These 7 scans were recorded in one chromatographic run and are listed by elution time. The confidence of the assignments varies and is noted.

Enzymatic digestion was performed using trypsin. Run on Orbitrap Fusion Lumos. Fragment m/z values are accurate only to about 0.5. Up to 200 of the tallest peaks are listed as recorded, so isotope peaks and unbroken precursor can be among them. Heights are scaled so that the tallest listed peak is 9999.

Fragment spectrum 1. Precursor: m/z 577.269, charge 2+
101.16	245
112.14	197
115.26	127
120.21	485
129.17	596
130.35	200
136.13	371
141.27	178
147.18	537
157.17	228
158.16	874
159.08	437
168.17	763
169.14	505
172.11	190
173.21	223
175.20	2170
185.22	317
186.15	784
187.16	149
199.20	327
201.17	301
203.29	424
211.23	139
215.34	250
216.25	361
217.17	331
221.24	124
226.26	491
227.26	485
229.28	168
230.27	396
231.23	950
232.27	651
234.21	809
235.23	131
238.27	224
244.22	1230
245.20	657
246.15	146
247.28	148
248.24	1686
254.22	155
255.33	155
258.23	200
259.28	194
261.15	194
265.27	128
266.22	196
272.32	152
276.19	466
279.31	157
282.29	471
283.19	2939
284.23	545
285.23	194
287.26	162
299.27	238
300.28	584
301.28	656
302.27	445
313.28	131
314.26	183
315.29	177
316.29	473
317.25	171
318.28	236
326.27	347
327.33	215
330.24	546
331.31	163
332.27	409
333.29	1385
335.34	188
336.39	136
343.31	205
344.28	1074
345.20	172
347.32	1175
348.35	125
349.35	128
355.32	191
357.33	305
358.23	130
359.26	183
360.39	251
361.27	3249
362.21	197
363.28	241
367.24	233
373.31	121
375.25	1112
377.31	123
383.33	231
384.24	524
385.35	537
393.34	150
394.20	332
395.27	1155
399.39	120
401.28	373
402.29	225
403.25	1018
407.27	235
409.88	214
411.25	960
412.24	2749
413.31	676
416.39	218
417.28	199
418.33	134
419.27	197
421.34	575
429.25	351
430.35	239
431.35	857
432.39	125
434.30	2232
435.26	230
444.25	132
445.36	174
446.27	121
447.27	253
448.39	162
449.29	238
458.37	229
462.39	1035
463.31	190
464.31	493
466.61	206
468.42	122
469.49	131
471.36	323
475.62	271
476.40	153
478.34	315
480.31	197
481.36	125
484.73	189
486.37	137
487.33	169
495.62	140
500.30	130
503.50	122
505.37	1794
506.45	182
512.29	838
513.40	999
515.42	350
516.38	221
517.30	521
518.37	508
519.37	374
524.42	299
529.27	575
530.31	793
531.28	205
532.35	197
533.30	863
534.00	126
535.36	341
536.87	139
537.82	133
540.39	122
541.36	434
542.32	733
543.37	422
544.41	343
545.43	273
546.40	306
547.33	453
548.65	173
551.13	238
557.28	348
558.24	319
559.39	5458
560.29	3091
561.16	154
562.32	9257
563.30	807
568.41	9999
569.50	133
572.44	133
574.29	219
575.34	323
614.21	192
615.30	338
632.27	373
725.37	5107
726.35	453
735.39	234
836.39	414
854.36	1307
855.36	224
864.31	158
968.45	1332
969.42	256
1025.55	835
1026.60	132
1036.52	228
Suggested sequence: QGNEYGATTGR
Confidence: fairly high
Peak assignments: 101.16 a1, 136.13 Imm-Y, 157.17 y1-H2O, 158.16 a2 or y1-NH3, 168.17 b2-H2O, 175.20 y1, 186.15 b2, 244.22 y5-H2O++, 283.19 b3-NH3, 333.29 y3, 401.28 a4, 411.25 b4-H2O, 412.24 b4-NH3, 413.31 b4-NH3 13C, 429.25 b4, 434.30 y4, 435.26 y4 13C, 505.37 y5, 506.45 y5 13C, 513.40 y10++, 562.32 y6, 563.30 y6 13C, 568.41 precursor-H2O++, 574.29 b5-H2O, 632.27 b6-NH3, 725.37 y7, 726.35 y7 13C, 836.39 y8-H2O, 854.36 y8, 855.36 y8 13C, 968.45 y9, 969.42 y9 13C, 1025.55 y10, 1026.60 y10 13C

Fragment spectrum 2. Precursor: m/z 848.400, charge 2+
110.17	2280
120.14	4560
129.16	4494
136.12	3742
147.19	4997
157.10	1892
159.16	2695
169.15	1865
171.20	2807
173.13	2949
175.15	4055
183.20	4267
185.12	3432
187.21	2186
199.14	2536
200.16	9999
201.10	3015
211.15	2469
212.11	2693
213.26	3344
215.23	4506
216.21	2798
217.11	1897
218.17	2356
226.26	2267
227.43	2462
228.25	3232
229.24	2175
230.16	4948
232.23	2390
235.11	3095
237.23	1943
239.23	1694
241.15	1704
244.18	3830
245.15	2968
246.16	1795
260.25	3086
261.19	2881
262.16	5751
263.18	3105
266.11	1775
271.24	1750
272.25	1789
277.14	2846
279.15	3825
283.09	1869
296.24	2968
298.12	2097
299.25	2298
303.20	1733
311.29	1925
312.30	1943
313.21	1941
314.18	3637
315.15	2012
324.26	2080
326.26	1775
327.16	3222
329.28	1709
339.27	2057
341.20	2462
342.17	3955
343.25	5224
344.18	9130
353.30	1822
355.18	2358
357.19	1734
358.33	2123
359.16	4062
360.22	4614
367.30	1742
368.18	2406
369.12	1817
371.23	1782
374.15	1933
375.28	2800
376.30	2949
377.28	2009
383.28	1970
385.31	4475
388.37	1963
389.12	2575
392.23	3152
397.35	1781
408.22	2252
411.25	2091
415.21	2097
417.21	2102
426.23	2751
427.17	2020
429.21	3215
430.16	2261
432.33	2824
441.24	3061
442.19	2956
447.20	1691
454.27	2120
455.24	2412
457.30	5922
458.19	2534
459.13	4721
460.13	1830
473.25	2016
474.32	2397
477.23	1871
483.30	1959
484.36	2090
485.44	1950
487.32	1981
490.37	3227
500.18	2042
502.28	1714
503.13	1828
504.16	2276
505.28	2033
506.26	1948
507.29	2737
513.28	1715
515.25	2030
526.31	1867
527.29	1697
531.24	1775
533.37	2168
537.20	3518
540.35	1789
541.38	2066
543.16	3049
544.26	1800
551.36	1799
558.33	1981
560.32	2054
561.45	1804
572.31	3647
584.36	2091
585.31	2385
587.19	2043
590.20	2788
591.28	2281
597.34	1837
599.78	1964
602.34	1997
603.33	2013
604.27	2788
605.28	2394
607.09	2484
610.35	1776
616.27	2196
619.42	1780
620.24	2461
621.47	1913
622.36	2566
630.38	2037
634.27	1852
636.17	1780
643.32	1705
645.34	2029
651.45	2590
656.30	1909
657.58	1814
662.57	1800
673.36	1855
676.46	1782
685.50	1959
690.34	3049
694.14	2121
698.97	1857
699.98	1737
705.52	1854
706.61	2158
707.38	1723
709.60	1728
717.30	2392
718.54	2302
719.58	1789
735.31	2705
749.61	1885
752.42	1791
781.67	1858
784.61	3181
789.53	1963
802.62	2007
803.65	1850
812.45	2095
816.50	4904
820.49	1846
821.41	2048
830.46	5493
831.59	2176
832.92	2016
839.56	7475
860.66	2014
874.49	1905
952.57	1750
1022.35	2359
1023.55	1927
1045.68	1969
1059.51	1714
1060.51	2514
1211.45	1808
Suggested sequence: ASANNTLWMDLDTSR via the M+1 peak
Confidence: low
Peak assignments: 175.15 y1, 212.11 b3-H2O, 230.16 b3, 262.16 y2, 326.26 b4-H2O, 327.16 b4-NH3, 344.18 b4, 441.24 b5-NH3, 531.24 a6

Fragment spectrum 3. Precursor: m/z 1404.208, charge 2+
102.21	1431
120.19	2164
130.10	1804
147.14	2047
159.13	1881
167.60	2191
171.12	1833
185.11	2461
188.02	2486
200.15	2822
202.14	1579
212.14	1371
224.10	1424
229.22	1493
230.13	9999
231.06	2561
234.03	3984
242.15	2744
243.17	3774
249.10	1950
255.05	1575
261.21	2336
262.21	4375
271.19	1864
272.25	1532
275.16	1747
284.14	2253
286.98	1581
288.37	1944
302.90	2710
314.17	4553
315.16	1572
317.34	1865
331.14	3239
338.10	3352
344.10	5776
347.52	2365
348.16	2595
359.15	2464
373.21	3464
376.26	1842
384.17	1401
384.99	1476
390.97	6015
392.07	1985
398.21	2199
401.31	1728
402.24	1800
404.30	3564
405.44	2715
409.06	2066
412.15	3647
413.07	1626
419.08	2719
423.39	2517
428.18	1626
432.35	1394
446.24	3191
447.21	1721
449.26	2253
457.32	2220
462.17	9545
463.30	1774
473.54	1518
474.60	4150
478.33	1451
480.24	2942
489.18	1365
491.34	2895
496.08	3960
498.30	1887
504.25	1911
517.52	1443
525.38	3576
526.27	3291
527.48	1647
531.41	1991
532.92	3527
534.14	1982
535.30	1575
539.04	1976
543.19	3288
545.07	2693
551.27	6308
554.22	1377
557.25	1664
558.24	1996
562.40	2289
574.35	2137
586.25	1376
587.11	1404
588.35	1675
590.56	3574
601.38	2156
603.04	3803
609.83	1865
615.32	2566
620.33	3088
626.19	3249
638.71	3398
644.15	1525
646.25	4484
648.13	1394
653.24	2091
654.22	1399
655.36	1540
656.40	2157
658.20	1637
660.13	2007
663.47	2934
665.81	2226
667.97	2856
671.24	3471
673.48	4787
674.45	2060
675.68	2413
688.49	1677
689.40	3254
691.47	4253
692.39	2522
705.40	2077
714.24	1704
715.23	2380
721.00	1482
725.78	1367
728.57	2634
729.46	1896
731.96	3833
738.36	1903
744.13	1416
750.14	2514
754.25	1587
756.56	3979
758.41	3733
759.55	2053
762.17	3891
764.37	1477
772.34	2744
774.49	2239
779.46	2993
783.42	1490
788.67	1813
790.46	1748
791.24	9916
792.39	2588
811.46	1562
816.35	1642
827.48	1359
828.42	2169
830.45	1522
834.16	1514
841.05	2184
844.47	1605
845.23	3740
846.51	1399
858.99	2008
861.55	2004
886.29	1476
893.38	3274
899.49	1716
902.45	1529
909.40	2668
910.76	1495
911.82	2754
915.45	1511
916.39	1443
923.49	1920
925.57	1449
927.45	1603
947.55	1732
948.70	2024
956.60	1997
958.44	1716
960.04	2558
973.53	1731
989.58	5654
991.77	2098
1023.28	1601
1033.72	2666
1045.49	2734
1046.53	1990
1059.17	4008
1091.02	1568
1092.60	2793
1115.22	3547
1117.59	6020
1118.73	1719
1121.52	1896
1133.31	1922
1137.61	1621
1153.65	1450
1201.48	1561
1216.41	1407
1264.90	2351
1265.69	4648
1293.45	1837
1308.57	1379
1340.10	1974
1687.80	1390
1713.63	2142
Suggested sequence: TQNFEAVAQYQ[Deamidated]FDFGLRPSIAYLK
Confidence: low
Could also be: TQNFEAVAQYQFDFGLRPSIAYLK via the M+1 peak [very low]; TQNFEAVAQ[Deamidated]YQFDFGLRPSIAYLK [very low]
Peak assignments (best match): 120.19 Imm-F, 147.14 y1, 202.14 a2, 212.14 b2-H2O, 230.13 b2, 242.15 y2-H2O, 344.10 b3, 423.39 y3, 491.34 b4, 620.33 b5, 691.47 b6, 692.39 b6 13C, 772.34 b7-H2O, 790.46 b7, 791.24 y7, 792.39 y7 13C, 844.47 b8-NH3, 861.55 b8, 947.55 y8, 989.58 b9, 1059.17 y18++, 1117.59 y10, 1118.73 y10 13C, 1264.90 y11

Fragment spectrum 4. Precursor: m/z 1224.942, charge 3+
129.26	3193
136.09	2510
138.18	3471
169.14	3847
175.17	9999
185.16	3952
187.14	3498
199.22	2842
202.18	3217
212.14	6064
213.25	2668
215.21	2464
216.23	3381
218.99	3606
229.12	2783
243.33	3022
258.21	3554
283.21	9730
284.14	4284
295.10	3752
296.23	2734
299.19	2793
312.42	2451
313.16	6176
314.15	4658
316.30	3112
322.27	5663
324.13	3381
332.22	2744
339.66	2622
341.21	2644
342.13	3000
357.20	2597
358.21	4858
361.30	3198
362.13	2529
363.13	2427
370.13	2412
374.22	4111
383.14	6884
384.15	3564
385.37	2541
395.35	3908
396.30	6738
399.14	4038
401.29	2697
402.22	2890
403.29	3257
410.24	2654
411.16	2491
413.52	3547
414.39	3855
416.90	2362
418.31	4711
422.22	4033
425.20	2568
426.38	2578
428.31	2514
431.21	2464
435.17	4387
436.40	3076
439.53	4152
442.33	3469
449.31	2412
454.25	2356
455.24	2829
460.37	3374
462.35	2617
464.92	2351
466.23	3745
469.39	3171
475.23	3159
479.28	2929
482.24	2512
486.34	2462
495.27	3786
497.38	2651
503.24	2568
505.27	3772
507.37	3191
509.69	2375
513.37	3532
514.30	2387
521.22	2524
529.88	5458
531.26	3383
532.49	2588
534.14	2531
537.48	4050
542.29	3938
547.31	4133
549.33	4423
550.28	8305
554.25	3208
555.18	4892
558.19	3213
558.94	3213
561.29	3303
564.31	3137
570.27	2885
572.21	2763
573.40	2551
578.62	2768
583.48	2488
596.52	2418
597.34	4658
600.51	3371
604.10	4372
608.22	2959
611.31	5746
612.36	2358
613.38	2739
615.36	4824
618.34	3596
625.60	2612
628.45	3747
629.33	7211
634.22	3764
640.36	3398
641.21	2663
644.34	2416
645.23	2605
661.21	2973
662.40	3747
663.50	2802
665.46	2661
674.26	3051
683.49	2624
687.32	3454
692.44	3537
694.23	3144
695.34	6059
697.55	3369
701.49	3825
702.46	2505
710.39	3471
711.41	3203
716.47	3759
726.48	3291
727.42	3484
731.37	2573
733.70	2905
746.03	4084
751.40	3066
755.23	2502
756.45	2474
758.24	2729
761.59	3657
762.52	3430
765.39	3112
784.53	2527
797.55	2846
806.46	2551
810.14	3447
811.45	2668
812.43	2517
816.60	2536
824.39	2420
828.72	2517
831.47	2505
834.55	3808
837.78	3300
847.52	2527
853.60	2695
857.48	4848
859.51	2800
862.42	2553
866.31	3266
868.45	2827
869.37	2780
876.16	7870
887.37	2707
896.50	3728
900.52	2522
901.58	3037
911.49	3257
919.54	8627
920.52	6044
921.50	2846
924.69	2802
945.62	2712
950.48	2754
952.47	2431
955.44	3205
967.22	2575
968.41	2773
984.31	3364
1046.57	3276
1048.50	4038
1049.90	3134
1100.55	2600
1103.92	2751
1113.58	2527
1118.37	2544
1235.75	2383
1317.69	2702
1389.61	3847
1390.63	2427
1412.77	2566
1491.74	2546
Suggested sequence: AM[Oxidation]PNTPSLVNAGMTSVTPNALVTPEDTADVLNIFR
Confidence: fairly high
Peak assignments: 175.17 y1, 218.99 b2, 322.27 y2, 435.17 y3, 531.26 b5, 549.33 y4, 662.40 y5, 761.59 y6, 859.51 y7-NH3, 950.48 b19++, 1048.50 y9, 1389.61 y12, 1390.63 y12 13C

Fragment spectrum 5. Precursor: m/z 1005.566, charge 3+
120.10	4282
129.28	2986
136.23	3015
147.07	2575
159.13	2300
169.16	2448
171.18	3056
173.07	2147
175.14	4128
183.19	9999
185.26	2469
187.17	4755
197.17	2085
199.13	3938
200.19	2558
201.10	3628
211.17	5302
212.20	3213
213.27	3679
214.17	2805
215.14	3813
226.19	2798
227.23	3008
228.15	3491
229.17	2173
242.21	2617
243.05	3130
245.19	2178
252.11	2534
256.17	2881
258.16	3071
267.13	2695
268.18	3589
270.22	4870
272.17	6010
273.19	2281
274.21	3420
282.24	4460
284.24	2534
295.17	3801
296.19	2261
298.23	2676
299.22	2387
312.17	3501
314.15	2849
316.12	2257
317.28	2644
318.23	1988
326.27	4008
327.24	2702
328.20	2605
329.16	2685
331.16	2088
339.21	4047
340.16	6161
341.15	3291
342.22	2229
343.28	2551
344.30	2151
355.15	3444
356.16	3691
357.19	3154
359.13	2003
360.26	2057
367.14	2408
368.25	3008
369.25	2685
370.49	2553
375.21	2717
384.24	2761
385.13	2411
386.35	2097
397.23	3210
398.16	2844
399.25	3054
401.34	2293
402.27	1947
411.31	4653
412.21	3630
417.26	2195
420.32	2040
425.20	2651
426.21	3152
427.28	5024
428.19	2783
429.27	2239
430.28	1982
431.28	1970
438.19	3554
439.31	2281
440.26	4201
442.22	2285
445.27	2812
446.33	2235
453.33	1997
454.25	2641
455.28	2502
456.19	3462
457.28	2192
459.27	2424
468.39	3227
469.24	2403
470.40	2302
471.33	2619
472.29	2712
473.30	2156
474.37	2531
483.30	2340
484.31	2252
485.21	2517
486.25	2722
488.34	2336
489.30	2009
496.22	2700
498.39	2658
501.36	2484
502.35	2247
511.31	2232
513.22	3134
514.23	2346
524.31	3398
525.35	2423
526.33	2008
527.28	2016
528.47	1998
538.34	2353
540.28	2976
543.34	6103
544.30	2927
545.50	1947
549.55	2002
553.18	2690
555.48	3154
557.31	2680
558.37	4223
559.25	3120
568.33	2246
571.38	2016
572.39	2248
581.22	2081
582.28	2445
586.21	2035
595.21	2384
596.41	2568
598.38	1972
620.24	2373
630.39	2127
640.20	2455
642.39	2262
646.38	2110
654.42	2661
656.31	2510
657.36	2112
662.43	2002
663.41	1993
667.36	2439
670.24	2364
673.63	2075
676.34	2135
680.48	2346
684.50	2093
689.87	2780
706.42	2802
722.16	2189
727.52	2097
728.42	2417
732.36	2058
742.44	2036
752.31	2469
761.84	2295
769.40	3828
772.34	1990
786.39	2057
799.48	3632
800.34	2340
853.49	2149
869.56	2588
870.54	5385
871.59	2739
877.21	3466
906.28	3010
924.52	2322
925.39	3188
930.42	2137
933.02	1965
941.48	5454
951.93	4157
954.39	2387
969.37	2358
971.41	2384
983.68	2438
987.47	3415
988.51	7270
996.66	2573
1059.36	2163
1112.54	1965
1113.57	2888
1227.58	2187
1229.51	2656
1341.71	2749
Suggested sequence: unidentified

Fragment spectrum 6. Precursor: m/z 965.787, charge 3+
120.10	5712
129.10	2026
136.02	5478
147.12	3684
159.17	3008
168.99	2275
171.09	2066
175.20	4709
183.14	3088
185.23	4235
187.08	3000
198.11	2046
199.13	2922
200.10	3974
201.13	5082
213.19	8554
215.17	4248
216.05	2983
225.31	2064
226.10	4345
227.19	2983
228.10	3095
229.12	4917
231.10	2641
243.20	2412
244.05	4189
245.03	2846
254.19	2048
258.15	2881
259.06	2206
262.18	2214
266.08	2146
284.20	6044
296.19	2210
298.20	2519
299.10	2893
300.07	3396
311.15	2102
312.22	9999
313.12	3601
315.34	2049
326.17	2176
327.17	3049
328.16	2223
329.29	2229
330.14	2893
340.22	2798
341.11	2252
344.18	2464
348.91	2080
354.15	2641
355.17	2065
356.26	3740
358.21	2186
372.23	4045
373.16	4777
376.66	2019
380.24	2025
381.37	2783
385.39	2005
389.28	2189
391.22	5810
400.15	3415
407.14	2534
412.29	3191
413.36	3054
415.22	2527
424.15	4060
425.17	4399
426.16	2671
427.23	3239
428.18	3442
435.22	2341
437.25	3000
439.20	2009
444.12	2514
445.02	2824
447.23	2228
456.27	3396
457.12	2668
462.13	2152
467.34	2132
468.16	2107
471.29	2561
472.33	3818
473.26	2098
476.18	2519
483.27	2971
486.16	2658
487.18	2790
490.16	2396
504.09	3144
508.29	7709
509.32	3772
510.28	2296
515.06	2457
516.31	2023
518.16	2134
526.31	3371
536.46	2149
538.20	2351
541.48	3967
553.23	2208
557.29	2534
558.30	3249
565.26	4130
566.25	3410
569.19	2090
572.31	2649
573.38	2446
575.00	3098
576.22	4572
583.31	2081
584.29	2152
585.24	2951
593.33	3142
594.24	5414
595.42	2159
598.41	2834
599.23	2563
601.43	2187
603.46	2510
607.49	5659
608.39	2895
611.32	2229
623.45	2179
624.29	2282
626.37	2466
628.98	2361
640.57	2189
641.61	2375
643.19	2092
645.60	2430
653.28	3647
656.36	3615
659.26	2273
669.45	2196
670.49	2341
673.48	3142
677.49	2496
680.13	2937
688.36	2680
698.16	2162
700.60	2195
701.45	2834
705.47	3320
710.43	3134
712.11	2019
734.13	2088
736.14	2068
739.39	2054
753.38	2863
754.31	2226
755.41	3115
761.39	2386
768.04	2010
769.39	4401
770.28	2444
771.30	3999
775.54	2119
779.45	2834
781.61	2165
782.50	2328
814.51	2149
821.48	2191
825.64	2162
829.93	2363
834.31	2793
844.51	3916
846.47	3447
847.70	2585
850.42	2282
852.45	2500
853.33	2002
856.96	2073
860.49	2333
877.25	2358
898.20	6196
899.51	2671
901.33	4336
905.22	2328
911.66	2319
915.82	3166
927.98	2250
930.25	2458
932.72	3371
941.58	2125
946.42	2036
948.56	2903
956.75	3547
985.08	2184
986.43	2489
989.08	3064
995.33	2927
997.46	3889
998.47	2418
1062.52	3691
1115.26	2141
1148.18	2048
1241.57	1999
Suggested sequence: SRASRM[Oxidation]YEFSDMAEVESTLEQLAAR via the M+2 peak
Confidence: fairly high
Could also be: SRASRMYEFSDM[Oxidation]AEVESTLEQLAAR via the M+2 peak [very low]
The fragments leave the site open.
Peak assignments (best match): 120.10 Imm-F, 136.02 Imm-Y, 175.20 y1, 228.10 y2-H2O, 244.05 b2, 558.30 y5 or b5, 673.48 y12++, 739.39 b12++, 901.33 y8

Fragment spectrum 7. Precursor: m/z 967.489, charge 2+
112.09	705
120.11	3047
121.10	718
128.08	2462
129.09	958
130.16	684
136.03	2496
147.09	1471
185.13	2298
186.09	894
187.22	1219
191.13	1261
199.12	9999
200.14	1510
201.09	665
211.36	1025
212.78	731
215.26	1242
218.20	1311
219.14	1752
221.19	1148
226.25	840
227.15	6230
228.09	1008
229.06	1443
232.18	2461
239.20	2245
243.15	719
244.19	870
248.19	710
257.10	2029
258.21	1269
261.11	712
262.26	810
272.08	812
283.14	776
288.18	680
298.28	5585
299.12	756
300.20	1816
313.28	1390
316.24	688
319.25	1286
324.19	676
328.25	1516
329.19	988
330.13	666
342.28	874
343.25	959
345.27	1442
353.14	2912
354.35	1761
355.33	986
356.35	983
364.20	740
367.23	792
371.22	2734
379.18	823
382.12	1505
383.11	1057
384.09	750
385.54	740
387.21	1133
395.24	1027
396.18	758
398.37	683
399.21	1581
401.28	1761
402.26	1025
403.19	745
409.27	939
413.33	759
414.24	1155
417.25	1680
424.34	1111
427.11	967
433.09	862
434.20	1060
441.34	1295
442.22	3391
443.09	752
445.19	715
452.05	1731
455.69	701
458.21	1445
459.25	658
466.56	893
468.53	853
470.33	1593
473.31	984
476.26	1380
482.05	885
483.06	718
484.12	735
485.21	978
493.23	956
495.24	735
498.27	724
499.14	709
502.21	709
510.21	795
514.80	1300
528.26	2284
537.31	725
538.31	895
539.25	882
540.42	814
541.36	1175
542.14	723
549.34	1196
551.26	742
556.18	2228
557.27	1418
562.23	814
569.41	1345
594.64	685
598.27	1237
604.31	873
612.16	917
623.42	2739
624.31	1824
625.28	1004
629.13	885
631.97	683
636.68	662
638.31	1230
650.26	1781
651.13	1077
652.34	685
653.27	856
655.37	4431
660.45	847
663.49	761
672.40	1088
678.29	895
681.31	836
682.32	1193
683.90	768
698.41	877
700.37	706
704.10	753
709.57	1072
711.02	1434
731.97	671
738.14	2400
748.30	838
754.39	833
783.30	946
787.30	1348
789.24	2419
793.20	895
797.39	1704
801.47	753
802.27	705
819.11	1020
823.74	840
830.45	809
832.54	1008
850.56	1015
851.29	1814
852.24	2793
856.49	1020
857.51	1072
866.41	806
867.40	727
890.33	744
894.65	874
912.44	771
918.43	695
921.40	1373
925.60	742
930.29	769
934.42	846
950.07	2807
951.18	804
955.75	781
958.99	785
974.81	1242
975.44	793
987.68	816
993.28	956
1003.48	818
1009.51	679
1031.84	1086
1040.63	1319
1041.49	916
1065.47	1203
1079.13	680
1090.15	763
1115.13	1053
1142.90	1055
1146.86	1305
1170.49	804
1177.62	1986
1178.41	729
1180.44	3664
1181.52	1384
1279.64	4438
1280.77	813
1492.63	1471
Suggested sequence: [Acetyl]-LTNANVVDDVIDFMLGR
Confidence: fairly high
Peak assignments: 120.11 Imm-F, 128.08 a1, 229.06 a2, 232.18 y2, 239.20 b2-H2O, 257.10 b2, 343.25 a3, 345.27 y3, 353.14 b3-H2O, 371.22 b3, 414.24 a4, 442.22 b4, 443.09 b4 13C, 458.21 y4-H2O, 476.26 y4, 528.26 a5, 538.31 b5-H2O, 556.18 b5, 623.42 y5, 638.31 b6-NH3, 655.37 b6, 754.39 b7, 1065.47 y9 or b10-H2O, 1180.44 y10, 1181.52 y10 13C, 1279.64 y11, 1280.77 y11 13C